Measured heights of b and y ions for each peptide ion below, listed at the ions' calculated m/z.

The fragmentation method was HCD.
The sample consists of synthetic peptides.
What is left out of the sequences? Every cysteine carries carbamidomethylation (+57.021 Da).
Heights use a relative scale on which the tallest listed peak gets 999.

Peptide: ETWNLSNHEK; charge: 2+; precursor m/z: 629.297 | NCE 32
147.113(140) y(1)
231.098(140) b(2)
276.155(120) y(2)
413.214(270) y(3)
417.177(40) b(3)
421.212(40) y(7)^2
514.251(240) y(8)^2
527.257(220) y(4)
531.220(40) b(4)
564.775(140) y(9)^2
614.289(999) y(5)
644.304(40) b(5)
727.373(699) y(6)
841.416(979) y(7)
845.379(60) b(7)
982.438(30) b(8)
1027.496(430) y(8)
1111.480(40) b(9)
1128.543(30) y(9)

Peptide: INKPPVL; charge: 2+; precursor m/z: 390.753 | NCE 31
132.102(90) y(1)
227.145(10) b(4)^2
228.134(30) b(2)
231.170(20) y(2)
275.671(10) b(5)^2
328.223(90) y(3)
425.276(999) y(4)
453.282(70) b(4)
553.371(100) y(5)
649.403(20) b(6)
667.414(120) y(6)

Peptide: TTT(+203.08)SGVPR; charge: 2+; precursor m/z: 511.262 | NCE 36
175.119(120) y(1)
203.103(470) b(2)
258.150(30) y(5)^2
272.172(999) y(2)
371.240(110) y(3)
428.262(579) y(4)
515.294(919) y(5)

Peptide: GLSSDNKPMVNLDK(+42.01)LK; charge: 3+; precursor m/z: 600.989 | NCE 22
171.113(150) b(2)
258.145(40) b(3)
386.732(20) y(6)^2
430.302(10) y(3)
436.266(20) y(7)^2
465.721(10) b(9)^2
515.255(20) b(10)^2
545.329(60) y(4)
550.313(10) y(9)^2
572.277(20) b(11)^2
614.360(20) y(10)^2
628.819(10) b(12)^2
658.413(50) y(5)
671.382(70) y(11)^2
728.895(130) y(12)^2
772.411(260) y(13)^2
815.927(999) y(14)^2
871.525(20) y(7)
930.435(30) b(9)
1029.503(20) b(10)
1099.618(40) y(9)

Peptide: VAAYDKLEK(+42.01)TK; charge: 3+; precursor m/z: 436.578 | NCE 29
147.113(90) y(1)
171.113(280) b(2)
242.150(30) b(3)
248.160(110) y(2)
394.747(160) y(6)^2
418.266(170) y(3)
452.261(260) y(7)^2
533.793(509) y(8)^2
547.309(260) y(4)
569.311(909) y(9)^2
604.830(999) y(10)^2
660.393(390) y(5)
788.488(220) y(6)
890.462(20) b(8)
903.515(360) y(7)
1066.578(110) y(8)

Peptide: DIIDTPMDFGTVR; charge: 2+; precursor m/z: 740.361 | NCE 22
175.119(20) y(1)
229.118(410) b(2)
274.187(20) y(2)
342.202(150) b(3)
432.257(40) y(4)
457.229(120) b(4)
461.726(80) y(8)^2
512.250(90) y(9)^2
558.277(350) b(5)
579.325(60) y(5)
626.306(190) y(11)^2
694.352(40) y(6)
825.392(30) y(7)
922.445(999) y(8)
1023.493(210) y(9)
1138.520(500) y(10)
1251.604(160) y(11)

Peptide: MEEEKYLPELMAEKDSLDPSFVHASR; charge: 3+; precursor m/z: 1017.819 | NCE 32
175.119(40) y(1)
261.090(170) b(2)
262.151(40) y(2)
333.188(60) y(3)
390.133(110) b(3)
450.738(70) y(8)^2
470.247(130) y(4)
508.251(10) y(9)^2
519.176(110) b(4)
569.315(60) y(5)
575.260(30) b(9)^2
647.271(50) b(5)
716.384(30) y(6)
729.870(40) y(13)^2
794.392(30) y(14)^2
803.416(40) y(7)
810.334(150) b(6)
829.910(20) y(15)^2
895.431(60) y(16)^2
900.469(999) y(8)
918.923(30) b(15)^2
923.418(180) b(7)
951.973(10) y(17)^2
962.439(20) b(16)^2
1015.496(160) y(9)
1016.494(100) y(18)^2
1065.020(190) y(19)^2
1076.495(60) b(18)^2
1121.562(70) y(20)^2
1128.580(50) y(10)
1149.513(50) b(9)
1168.537(10) b(20)^2
1203.094(60) y(21)^2
1215.612(120) y(11)
1262.597(50) b(10)
1267.141(30) y(22)^2
1330.639(140) y(12)
1331.663(120) y(23)^2
1393.638(20) b(11)
1395.654(10) b(24)^2
1396.184(10) y(24)^2
1458.734(60) y(13)
1460.705(20) y(25)^2
1464.675(10) b(12)
1587.776(20) y(14)
1593.718(10) b(13)
1658.813(30) y(15)
1789.854(20) y(16)

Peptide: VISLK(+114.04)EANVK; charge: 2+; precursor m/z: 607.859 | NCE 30
147.113(80) y(1)
213.160(290) b(2)
246.181(50) y(2)
300.192(120) b(3)
360.224(70) y(3)
401.725(100) y(6)^2
431.261(110) y(4)
458.267(120) y(7)^2
501.783(390) y(8)^2
558.325(150) y(9)^2
560.304(220) y(5)
655.414(20) b(5)
784.456(20) b(6)
802.442(380) y(6)
915.526(150) y(7)
969.536(10) b(8)
1002.558(999) y(8)
1115.642(40) y(9)

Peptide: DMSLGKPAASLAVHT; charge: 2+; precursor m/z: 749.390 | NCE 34
120.066(100) y(1)
247.075(490) b(2)
257.124(999) y(2)
334.107(679) b(3)
356.193(120) y(3)
427.230(120) y(4)
433.740(90) y(9)^2
447.191(50) b(4)
497.788(70) y(10)^2
504.212(80) b(5)
526.298(40) y(11)^2
536.279(40) b(11)^2
540.314(40) y(5)
626.356(70) y(13)^2
627.346(60) y(6)
632.307(80) b(6)
689.861(70) b(14)^2
691.877(50) y(14)^2
698.383(80) y(7)
769.420(80) y(8)
866.473(629) y(9)
958.466(70) b(10)
994.568(40) y(10)
1051.589(150) y(11)
1071.550(60) b(11)
1142.587(120) b(12)
1241.656(100) b(13)

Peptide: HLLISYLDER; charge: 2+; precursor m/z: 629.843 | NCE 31
175.119(140) y(1)
251.150(979) b(2)
304.162(519) y(2)
364.234(230) b(3)
419.188(30) y(3)
477.318(110) b(4)
532.273(30) y(4)
564.350(30) b(5)
695.336(60) y(5)
727.414(20) b(6)
782.368(330) y(6)
840.498(10) b(7)
895.452(360) y(7)
955.525(90) b(8)
1008.536(999) y(8)
1121.620(260) y(9)

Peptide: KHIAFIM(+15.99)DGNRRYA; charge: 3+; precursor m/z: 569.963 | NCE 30
266.161(152) b(2)
368.696(354) y(6)^2
379.245(89) b(3)
450.282(13) b(4)
556.269(25) y(9)^2
629.803(114) y(10)^2
665.322(670) y(11)^2
721.864(999) y(12)^2
736.385(51) y(6)
790.394(367) y(13)^2

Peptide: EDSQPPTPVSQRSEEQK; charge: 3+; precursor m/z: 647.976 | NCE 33
147.113(10) y(1)
245.077(60) b(2)
275.171(20) y(2)
332.109(20) b(3)
460.167(20) b(4)
594.304(170) y(10)^2
620.289(10) y(5)
644.828(50) y(11)^2
693.355(180) y(12)^2
741.881(999) y(13)^2
991.480(30) y(8)
1187.601(70) y(10)
1288.649(10) y(11)
1385.702(20) y(12)